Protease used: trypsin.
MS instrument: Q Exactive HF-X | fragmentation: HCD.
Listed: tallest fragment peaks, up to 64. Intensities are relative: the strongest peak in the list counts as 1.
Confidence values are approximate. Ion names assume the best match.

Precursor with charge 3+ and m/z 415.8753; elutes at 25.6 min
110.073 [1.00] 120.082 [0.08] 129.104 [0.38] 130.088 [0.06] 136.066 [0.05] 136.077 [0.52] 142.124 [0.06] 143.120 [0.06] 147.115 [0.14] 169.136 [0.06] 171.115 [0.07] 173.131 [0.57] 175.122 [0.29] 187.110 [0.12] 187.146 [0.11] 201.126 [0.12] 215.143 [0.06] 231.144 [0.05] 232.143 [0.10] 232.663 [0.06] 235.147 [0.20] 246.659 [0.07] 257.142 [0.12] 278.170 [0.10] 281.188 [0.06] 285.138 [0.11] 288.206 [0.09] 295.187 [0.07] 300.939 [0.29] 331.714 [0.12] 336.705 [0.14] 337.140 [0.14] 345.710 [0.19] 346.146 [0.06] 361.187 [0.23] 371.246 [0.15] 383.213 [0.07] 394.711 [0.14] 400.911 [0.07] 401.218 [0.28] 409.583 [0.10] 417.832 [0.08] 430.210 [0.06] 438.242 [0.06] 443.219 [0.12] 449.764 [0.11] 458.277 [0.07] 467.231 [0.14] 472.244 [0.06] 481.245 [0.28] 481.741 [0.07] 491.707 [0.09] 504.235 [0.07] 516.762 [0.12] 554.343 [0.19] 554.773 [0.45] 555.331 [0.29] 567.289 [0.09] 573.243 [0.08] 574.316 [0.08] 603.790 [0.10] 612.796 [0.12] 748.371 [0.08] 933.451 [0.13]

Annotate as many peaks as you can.
175.122 y(1) +R
232.143 y(2) +G
361.187 y(3) +E
481.245 y(8)(2+)
554.773 y(9)(2+) +F
285.138 b(2) +HF
443.219 b(7)(2+)
472.244 y(8)-H2O(2+)
257.142 a(2)
110.073 imm(H)
120.082 imm(F)

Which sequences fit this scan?
HFEVTRN[Deamidated]EGR [0.95]

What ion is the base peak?
m/z 110.073 is assigned as imm(H), that is, the immonium ion of histidine.

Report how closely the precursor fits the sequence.
That is an error of +11.4 ppm, since the calculated m/z is 415.8705.

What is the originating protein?
Phosphoketolase family protein (KII88_08430, A0AB35G1H8, Leuconostoc gelidum), residues 794 to 803 (not unique: other genes encoding it, 1).